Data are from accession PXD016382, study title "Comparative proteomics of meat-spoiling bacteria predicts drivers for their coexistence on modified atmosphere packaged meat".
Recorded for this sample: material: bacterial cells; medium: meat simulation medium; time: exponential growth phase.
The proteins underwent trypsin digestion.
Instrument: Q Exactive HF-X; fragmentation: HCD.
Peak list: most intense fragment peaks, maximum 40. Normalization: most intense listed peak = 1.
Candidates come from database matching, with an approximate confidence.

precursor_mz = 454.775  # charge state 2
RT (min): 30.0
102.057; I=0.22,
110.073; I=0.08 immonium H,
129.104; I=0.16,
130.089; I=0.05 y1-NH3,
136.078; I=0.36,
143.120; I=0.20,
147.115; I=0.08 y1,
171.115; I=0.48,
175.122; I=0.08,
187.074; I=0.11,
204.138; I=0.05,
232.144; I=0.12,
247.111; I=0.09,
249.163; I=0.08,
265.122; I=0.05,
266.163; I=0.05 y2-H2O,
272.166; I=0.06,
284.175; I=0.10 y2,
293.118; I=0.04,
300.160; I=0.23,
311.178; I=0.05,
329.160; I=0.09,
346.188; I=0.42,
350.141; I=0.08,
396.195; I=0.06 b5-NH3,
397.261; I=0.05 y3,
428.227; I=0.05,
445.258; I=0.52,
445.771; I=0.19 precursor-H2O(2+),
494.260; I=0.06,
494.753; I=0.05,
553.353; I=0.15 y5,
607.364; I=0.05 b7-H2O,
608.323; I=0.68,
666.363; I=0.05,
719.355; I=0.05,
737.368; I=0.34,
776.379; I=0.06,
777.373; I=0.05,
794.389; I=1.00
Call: QGGLGVIHK
Probability correct: 90%
Elemental formula: C40H69N13O11 | Monoisotopic mass: 907.5240 Da | Explained intensity: 13% | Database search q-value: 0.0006 | Measured neutral mass: 907.535 Da | Stretches of unproven order: Q1-L4, G5-V6